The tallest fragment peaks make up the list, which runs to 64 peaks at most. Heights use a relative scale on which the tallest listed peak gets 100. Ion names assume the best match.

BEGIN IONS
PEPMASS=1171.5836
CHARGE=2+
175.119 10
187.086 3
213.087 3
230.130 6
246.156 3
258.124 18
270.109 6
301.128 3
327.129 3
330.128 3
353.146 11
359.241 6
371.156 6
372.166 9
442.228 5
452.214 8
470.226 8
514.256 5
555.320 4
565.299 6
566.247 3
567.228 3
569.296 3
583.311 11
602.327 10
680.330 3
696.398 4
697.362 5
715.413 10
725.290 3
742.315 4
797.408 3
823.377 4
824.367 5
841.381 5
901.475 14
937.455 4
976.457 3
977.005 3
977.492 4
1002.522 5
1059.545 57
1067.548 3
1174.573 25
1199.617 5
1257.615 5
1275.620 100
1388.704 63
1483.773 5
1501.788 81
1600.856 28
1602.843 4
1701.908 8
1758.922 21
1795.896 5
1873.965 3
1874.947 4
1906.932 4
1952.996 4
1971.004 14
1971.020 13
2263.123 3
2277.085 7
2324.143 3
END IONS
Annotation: 175.119 [y1 +R], 246.156 [y2 +A], 359.241 [y3 +L], 602.327 [y6 +GGE], 715.413 [y7 +L], 901.475 [y9 +GE], 1002.522 [y10 +T], 1059.545 [y11 +G], 1174.573 [y12 +D], 1275.620 [y13 +T], 1388.704 [y14 +I], 1501.788 [y15 +L], 1600.856 [y16 +V], 1701.908 [y17 +T], 1758.922 [y18 +G], 1873.965 [y19 +D], 1971.004 [y20 +P], 258.124 [b2 +AW], 372.166 [b3 +N], 742.315 [b7], 841.381 [b8 +V], 1067.548 [b10 +LI], 1257.615 [y13-H2O], 1483.773 [y15-H2O], 1952.996 [y20-H2O], 977.005 [y20-H2O²⁺], 977.492 [y20-NH3²⁺], 725.290 [b7-NH3], 823.377 [b8-H2O], 230.130 [a2], 213.087 [int PD], 270.109 [int PDG], 301.128 [int WN], 327.129 [int NPD], 371.156 [int PDGT], 470.226 [int PDGTV], 583.311 [int PDGTVL]
Leading candidate: AWNPDGTVLITDGTGELGGELAR
Certainty: 0.99
Theoretical neutral mass: 2341.1550 Da; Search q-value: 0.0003; Protein match: Phenolphthiocerol synthesis polyketide synthase type I Pks15/1 (SRIMR7_01755, A0ABY3YSW9); Residues: 1701-1723; Taxon: Streptomyces rimosus; Precursor neutral mass: 2341.153 Da

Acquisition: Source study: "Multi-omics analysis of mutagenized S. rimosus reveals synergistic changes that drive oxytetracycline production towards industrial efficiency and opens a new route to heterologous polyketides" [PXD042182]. The sample material stems from Streptomyces rimosus subsp. rimosus. Conditions of this sample: material: cells. Protease: trypsin. Run on Q Exactive HF. Charge deconvolution was applied to those fragments whose charge was readable.